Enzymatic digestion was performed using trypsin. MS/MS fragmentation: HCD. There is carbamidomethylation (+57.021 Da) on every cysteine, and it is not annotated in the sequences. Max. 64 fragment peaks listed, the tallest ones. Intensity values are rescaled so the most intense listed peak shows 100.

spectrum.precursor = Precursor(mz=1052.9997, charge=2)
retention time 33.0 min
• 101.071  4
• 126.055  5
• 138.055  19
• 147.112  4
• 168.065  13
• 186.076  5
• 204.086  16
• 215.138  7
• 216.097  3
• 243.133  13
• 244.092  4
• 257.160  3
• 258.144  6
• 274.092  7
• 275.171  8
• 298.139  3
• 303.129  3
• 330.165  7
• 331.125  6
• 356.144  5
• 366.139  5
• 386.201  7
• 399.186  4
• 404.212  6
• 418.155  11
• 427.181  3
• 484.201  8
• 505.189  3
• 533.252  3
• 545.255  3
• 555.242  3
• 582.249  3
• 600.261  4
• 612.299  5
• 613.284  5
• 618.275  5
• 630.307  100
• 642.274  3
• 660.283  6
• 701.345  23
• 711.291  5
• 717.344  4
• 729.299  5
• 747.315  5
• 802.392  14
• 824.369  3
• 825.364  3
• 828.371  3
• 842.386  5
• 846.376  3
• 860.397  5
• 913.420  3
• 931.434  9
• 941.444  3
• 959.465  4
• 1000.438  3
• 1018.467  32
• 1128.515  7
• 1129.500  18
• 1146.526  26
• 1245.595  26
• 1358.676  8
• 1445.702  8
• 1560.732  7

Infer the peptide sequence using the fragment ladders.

From precursor m/z 1052.9997 and charge 2+, the neutral mass comes to 2103.985 Da.

From a start of water plus a proton (19.018), the y ions read from the C-terminal end:
y1 147.112: +128.094 = K
y2 275.171: +128.059 = Q
y3 404.212: +129.041 = E
y4 533.252: +129.040 = E
y5 630.307: +97.055 = P
y6 701.345: +71.038 = A
y7 802.392: +101.047 = T
y8 931.434: +129.042 = E
y9 1018.467: +87.033 = S
y10 1146.526: +128.059 = Q
y11 1245.595: +99.069 = V
y12 1358.676: +113.081 = L/I
y13 1445.702: +87.026 = S
y14 1560.732: +115.030 = D
Last y ion to whole peptide (MH+): 544.26 = a gap (residues unknown)

b series, N-terminal residue first, counted from a proton (1.007):
b2 243.133: +242.126 = a gap that could be E + L/I, or K + N
b3 330.165: +87.032 = S
b5 545.255: +215.090 = a gap that could be N + T, or Q + S
b6 660.283: +115.028 = D
b7 747.315: +87.032 = S
b8 860.397: +113.082 = L/I
b9 959.465: +99.068 = V

Putting the steps together: [242.126]S[215.090]DSLVQSETAPEEQK. This is not a full sequence. I and L are not distinguished.

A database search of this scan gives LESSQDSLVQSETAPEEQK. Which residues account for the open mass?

- LE: calculated 242.127, observed 242.126
- SQ: calculated 215.091, observed 215.090
Whole peptide: calculated 2103.981 Da, measured 2103.985.

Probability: 0.99
Interpreted peaks:
101.071 → imm. Q
147.112 → y_1
215.138 → a_2
216.097 → int SQ
243.133 → b_2
244.092 → int QD
257.160 → y_2-H2O
258.144 → y_2-NH3
275.171 → y_2
298.139 → int APE
303.129 → int SSQ
330.165 → b_3
331.125 → int SQD
356.144 → int PEE
386.201 → y_3-H2O
399.186 → b_4-H2O
404.212 → y_3
418.155 → int SSQD
427.181 → int APEE
484.201 → int PEEQ
533.252 → y_4
545.255 → b_5
612.299 → y_5-H2O
613.284 → y_5-NH3
630.307 → y_5
642.274 → b_6-H2O
660.283 → b_6
701.345 → y_6
729.299 → b_7-H2O
747.315 → b_7
802.392 → y_7
842.386 → b_8-H2O
860.397 → b_8
913.420 → y_8-H2O
931.434 → y_8
959.465 → b_9
1018.467 → y_9
1128.515 → y_10-H2O
1129.500 → y_10-NH3
1146.526 → y_10
1245.595 → y_11
1358.676 → y_12
1445.702 → y_13
1560.732 → y_14